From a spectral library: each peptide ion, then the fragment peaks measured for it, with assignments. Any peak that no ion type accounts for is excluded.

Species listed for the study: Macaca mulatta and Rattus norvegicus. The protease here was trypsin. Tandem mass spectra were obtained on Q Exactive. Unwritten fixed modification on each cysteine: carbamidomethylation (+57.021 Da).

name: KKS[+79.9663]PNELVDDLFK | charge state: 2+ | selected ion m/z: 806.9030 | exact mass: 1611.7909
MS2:
120.080/0.667 "immonium F"
129.101/1.000 "y1-H2O+"
130.085/0.260 "y1-NH3+"
147.111/0.472 "y1+"
239.185/0.149 "b2-H2O+"
257.195/0.523 "b2+"
294.179/0.391 "y2+"
326.216/0.148 "b3-H3PO4+"
407.261/0.225 "y3+"
522.293/0.224 "y4+"
637.317/0.214 "y5+"
736.377/0.169 "y6+"
757.909/0.924 "precursor-H3PO4++"
849.464/0.182 "y7+"
1189.602/0.680 "y10+"
1258.626/0.415 "y11-H3PO4+"
END
Est. probability: 99%

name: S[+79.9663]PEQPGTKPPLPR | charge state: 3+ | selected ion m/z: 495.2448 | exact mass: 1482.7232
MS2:
175.118/0.205 "y1+"
272.170/0.375 "y2+"
290.183/0.425 "y5++"
296.123/0.644 "b3-H3PO4+"
355.161/0.135 "internal PEQ"
384.225/0.102 "internal PGTK"
481.790/0.307 "y9++"
482.303/0.676 "y4+"
536.814/0.221 "y10-H2O++"
537.310/0.328 "y10-NH3++"
579.359/1.000 "y5+"
962.577/0.177 "y9+"
END
Est. probability: 90%

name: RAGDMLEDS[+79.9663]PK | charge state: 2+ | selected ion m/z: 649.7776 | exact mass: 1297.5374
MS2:
102.055/0.138 "immonium E"
129.102/0.744 "y1-H2O+"
130.086/0.086 "y1-NH3+"
147.112/0.193 "y1+"
226.154/0.106 "y2-H2O+"
244.164/0.389 "y2+"
400.192/0.336 "b4+"
600.785/1.000 "precursor-H3PO4++"
644.314/0.082 "b6+"
773.358/0.228 "b7+"
801.379/0.111 "y7-H3PO4+"
888.383/0.139 "b8+"
957.405/0.249 "b9-H3PO4+"
END
Est. probability: 99%

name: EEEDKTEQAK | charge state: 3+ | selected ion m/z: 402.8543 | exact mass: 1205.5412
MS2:
84.044/1.000 "immonium E-H2O"
84.081/0.659 "immonium K-NH3"
101.071/0.066 "immonium Q"
102.055/0.430 "a1+"
129.102/0.912 "y1-H2O+"
130.086/0.228 "y1-NH3+"
147.112/0.350 "y1+"
218.148/0.192 "y2+"
231.097/0.088 "a2+"
241.081/0.294 "b2-H2O+"
328.196/0.085 "y3-H2O+"
329.179/0.122 "y3-NH3+"
346.207/0.070 "y3+"
352.698/0.084 "y6++"
410.211/0.111 "y7++"
465.728/0.348 "y8-H2O++"
475.245/0.138 "y4+"
576.296/0.246 "y5+"
END
Est. probability: 99%